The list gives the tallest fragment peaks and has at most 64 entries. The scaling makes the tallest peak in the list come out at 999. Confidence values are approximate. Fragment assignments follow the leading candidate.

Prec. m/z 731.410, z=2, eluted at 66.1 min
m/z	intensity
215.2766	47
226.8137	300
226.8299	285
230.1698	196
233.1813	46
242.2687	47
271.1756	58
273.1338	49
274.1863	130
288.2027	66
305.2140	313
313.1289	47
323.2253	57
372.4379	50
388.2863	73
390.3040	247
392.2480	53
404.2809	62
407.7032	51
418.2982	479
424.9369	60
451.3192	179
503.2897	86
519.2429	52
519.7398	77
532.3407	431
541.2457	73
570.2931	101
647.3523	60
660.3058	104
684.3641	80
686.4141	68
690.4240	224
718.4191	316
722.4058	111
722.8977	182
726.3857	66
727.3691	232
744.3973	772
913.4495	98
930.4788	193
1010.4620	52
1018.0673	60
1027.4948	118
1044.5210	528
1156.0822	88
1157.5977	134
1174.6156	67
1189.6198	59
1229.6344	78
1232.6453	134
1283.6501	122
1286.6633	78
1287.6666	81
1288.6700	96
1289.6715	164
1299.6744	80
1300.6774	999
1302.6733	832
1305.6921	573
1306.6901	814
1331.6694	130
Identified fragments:
y2 +IR: 288.2027
y5 +GSA: 503.2897
y7 +GS: 647.3523
y8 +P: 744.3973
y9 +W: 930.4788
y10 +N: 1044.5210
b1 +[TMTpro]-I: 418.2982
b2 +N: 532.3407
b3 +W: 718.4191
b9: 1174.6156
y2-NH3: 271.1756
y8-H2O: 726.3857
y8-NH3: 727.3691
y9-NH3: 913.4495
y10-NH3: 1027.4948
b9-NH3: 1157.5977
a1: 390.3040
a3: 690.4240
parent-H2O++: 722.4058
parent-NH3++: 722.8977
intact tag: 305.2140
Best candidate: [TMTpro]-INWPGSGSAIR
Assignment confidence: almost certain
Formula: C59[13C]7H105N17[15N]2O18
Monoisotopic mass: 1460.8061 Da
Share of listed intensity explained: 42%
Protein match: Fibrinogen C-terminal domain-containing protein (Bd2579, Q6MK34)
Species: Bdellovibrio bacteriovorus
Precursor neutral mass: 1460.805 Da

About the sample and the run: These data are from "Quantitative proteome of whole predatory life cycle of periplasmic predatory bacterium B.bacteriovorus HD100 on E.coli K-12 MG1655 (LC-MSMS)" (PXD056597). Organism(s): Bdellovibrio bacteriovorus HD100. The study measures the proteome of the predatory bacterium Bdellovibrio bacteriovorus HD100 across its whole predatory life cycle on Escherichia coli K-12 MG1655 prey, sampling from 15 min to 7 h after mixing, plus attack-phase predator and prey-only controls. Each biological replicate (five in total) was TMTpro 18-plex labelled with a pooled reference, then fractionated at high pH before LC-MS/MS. Recorded for this sample: strain: HD100 and K-12 MG1655; material: cell pellet; genotype: wild type; medium: Ca/HEPES buffer. Peptides were produced with trypsin as the protease. Instrument used: Orbitrap Fusion Lumos.